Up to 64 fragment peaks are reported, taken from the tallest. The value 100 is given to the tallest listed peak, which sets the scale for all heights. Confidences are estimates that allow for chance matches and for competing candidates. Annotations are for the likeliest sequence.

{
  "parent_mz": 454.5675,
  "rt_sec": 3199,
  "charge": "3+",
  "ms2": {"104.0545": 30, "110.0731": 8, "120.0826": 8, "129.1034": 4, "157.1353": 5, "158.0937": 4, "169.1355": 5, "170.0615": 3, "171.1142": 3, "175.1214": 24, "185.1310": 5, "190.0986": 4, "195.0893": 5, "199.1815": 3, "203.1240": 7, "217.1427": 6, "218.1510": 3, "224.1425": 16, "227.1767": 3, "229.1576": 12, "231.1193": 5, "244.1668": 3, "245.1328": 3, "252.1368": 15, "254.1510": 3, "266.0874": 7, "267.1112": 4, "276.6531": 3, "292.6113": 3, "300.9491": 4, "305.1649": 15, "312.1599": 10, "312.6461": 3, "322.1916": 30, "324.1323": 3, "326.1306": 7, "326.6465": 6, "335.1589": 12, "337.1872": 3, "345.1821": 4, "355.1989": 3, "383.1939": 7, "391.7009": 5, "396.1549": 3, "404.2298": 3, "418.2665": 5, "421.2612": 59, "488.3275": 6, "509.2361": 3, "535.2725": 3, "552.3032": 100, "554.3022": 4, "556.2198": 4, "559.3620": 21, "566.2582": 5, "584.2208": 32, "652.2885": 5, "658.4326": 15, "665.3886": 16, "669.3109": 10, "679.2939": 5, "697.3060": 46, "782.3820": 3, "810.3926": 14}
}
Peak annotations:
Imm-M	104.05
Imm-H	110.07
Imm-F	120.08
y_1-NH3	158.09
y_1	175.12
int. GH	195.09
int. LL-CO	199.18
int. MV-CO	203.12
int. LL	227.18
int. MV	231.12
int. LM	245.13
int. HE	267.11
y_4²⁺	276.65
b_5²⁺	292.61
y_2-NH3	305.16
y_2	322.19
int. GHE	324.13
b_3	326.13
int. HEE	396.15
y_3-NH3	404.23
y_3	421.26
y_4-NH3	535.27
y_4	552.30
b_5	584.22
y_5	665.39
a_6	669.31
b_6-H2O	679.29
b_6	697.31
b_7	810.39
Peptide call: MGHEELLMVFR (prob. 99%)
Modified residues: none; Molecular formula: C60H96N16O16S2; Monoisotopic mass: 1360.6632 Da; Bonds covered: 7 of 10; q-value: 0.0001; Measured neutral mass: 1360.681 Da

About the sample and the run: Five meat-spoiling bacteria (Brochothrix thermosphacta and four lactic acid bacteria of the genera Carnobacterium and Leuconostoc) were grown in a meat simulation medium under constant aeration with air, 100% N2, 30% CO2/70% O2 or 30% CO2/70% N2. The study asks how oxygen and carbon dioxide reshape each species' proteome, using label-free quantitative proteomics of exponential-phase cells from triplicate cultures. Recorded for this sample: material: bacterial cells; medium: meat simulation medium; time: exponential growth phase. Cleaved with trypsin. Recorded with HCD fragmentation (instrument: Q Exactive HF-X).